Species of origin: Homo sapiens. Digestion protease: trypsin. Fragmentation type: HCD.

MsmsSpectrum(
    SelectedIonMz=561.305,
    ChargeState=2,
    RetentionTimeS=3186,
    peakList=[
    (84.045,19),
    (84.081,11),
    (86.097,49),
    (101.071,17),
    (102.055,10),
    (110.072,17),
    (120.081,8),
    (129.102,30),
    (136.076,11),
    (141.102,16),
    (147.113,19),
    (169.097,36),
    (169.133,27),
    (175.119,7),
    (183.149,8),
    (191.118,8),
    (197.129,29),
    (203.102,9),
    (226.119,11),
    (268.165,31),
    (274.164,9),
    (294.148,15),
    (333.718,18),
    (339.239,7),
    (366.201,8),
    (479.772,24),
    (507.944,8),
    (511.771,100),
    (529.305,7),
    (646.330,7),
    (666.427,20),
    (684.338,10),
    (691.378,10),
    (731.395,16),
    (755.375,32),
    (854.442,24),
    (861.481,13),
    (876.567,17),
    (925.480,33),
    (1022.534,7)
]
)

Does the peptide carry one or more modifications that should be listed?
Yes, the peptide bears oxidation on M9.

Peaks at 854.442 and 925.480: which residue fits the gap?
It works out to 71.038, which fits alanine (A) (residue mass 71.037).

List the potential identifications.
VPAVANYIM[Oxidation]K 99%

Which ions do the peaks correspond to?
511.771 = y9++; 86.097 = Imm-L/I; 169.097 = int. PA; 925.480 = y8; 755.375 = y6; 268.165 = b3; 129.102 = y1-H2O; 197.129 = b2; 169.133 = a2; 479.772 = y9-CH4SO++; 854.442 = y7; 147.113 = y1; 141.102 = int. PA-CO; 294.148 = y2; 861.481 = y8-CH4SO; 84.081 = Imm-K-NH3; 136.076 = Imm-Y; 691.378 = y6-CH4SO; 684.338 = y5; 529.305 = precursor-CH4SO++; 1022.534 = y9

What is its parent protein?
Activity-dependent neuroprotector homeobox protein (ADNP, Q9H2P0), residues 474 to 483.